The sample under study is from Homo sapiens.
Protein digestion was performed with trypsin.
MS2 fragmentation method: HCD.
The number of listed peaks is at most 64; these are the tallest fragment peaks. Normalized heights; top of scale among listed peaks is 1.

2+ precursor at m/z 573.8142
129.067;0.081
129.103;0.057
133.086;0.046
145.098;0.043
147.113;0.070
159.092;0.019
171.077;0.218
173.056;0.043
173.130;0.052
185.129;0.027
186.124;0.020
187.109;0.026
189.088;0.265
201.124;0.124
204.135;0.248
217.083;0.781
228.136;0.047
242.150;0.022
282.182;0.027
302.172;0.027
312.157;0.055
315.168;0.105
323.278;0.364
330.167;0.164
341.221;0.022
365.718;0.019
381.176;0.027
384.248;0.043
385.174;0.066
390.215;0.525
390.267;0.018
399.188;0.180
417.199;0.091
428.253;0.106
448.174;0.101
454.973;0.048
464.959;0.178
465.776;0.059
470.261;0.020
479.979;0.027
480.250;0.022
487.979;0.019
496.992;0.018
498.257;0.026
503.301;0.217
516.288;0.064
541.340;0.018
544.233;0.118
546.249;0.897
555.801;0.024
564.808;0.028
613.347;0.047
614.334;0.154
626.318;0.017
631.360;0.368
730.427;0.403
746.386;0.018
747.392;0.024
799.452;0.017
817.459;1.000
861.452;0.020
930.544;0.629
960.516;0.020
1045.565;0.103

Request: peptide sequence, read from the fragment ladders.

In neutral form, the 2+ precursor at m/z 573.8142 has a mass of 1145.614 Da.

We read the y series from the C-terminus, starting from water plus a proton (19.018):
y1 147.113: +128.095 = K
y2 204.135: +57.022 = G
y3 390.215: +186.080 = W
y4 503.301: +113.086 = L/I
y5 631.360: +128.059 = Q
y6 730.427: +99.067 = V
y7 817.459: +87.032 = S
y8 930.544: +113.085 = L/I
y9 1045.565: +115.021 = D
Subtract the last y ion from the whole peptide (MH+): 101.06 = T

b ladder, read from the N-terminal end, beginning with a proton (1.007):
b2 217.083: +216.076 = a mass that would fit D + T, or E + S
b3 330.167: +113.084 = L/I
b4 417.199: +87.032 = S

The peptide that matches is TDLSVQIWGK, with a calculated mass of 1145.608 Da. The mass differences alone cannot distinguish L from I.

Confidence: firm, 99%
Assigned peaks: 817.459 y7; 217.083 b2; 930.544 y8; 390.215 y3; 730.427 y6; 631.360 y5; 189.088 a2; 204.135 y2; 503.301 y4; 399.188 b4-H2O; 330.167 b3; 614.334 y5-NH3; 201.124 internal LS; 428.253 internal LSVQ; 315.168 internal SVQ; 1045.565 y9; 417.199 b4; 147.113 y1; 465.776 y8²⁺; 129.103 y1-H2O; 312.157 b3-H2O; 173.130 internal LS-CO; 228.136 internal VQ; 564.808 parent-H2O²⁺; 302.172 a3; 187.109 y2-NH3; 498.257 b5-H2O; 242.150 internal QI; 341.221 internal VQI; 186.124 y2-H2O; 159.092 imm(W); 365.718 y6²⁺; 626.318 b6-H2O; 799.452 y7-H2O